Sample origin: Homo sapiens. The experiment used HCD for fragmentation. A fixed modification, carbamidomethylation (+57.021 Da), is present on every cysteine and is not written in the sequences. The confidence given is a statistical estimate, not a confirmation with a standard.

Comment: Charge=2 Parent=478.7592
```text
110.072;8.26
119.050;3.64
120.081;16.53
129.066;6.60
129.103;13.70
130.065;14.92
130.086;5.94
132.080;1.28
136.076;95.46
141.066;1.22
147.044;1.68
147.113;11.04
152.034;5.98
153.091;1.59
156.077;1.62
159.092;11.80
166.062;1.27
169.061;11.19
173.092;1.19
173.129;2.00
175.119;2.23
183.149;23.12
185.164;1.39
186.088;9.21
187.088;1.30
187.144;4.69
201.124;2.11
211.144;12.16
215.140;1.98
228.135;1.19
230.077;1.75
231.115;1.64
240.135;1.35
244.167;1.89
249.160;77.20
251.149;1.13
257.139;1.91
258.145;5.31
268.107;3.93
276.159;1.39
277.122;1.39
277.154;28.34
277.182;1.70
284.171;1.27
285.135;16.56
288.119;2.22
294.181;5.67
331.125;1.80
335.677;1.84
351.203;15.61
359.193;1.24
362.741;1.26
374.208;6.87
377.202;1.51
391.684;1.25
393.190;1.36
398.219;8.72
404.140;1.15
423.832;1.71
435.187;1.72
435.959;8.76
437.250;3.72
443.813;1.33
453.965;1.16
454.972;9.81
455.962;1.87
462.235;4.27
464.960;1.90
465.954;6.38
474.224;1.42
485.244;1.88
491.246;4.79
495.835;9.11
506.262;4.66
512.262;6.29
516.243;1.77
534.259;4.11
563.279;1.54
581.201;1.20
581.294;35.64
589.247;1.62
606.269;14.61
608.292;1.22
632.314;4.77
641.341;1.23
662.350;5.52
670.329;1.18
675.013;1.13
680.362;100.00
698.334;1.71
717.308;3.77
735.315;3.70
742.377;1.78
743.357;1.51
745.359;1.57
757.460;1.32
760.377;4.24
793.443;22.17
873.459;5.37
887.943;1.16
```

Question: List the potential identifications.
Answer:
1) YLVTEGFK [0.99]

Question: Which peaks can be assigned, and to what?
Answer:
* 120.081 = Imm-F
* 129.103 = y1-H2O
* 130.086 = y1-NH3
* 136.076 = Imm-Y
* 147.113 = y1
* 173.129 = internal VT-CO
* 201.124 = internal VT
* 249.160 = a2
* 277.154 = b2
* 288.119 = internal TEG
* 294.181 = y2
* 351.203 = y3
* 435.187 = internal TEGF
* 462.235 = y4-H2O
* 563.279 = y5-H2O
* 581.294 = y5
* 662.350 = y6-H2O
* 680.362 = y6
* 793.443 = y7

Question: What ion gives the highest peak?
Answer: That peak, m/z 680.362, is y6: the last 6 residues (VTEGFK), charge 1+.

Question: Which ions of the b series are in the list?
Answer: b2.

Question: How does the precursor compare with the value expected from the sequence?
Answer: With a calculated m/z of 478.7580, the error comes to +2.5 ppm.